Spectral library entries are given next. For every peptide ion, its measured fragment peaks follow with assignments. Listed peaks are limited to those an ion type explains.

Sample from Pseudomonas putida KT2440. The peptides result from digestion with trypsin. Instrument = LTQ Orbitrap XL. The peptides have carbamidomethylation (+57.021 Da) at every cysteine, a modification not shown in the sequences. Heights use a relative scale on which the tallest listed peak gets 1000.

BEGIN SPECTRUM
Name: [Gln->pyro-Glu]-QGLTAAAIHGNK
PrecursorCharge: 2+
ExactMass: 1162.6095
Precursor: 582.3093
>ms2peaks
84.081 [472] = immonium K-NH3
86.097 [1000] = immonium L/I
110.071 [46] = immonium H
129.102 [983] = y_1-H2O
130.086 [214] = y_1-NH3
147.112 [462] = y_1
254.148 [44] = a_3
282.143 [97] = b_3
318.176 [286] = y_3
365.181 [842] = b_4-H2O
383.190 [498] = b_4
436.218 [441] = b_5-H2O
441.738 [97] = y_9 2+
454.229 [111] = b_5
455.236 [439] = y_4
525.265 [251] = b_6
568.317 [225] = y_5
596.301 [87] = b_7
639.356 [351] = y_6
710.392 [713] = y_7
781.429 [441] = y_8
END SPECTRUM
Certainty: firm

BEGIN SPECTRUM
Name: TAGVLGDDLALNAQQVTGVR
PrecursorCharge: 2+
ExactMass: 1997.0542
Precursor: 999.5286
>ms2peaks
175.118 [179] = y_1
230.113 [542] = b_3
301.187 [487] = a_4
329.180 [346] = b_4
432.259 [174] = y_4
659.377 [72] = y_6
787.437 [166] = y_7
858.481 [298] = y_8
972.523 [714] = y_9
1085.600 [807] = y_10
1156.638 [933] = y_11
1269.739 [168] = y_12
1384.759 [81] = y_13
1499.806 [172] = y_14
1556.802 [1000] = y_15
1669.894 [456] = y_16
END SPECTRUM
Certainty: good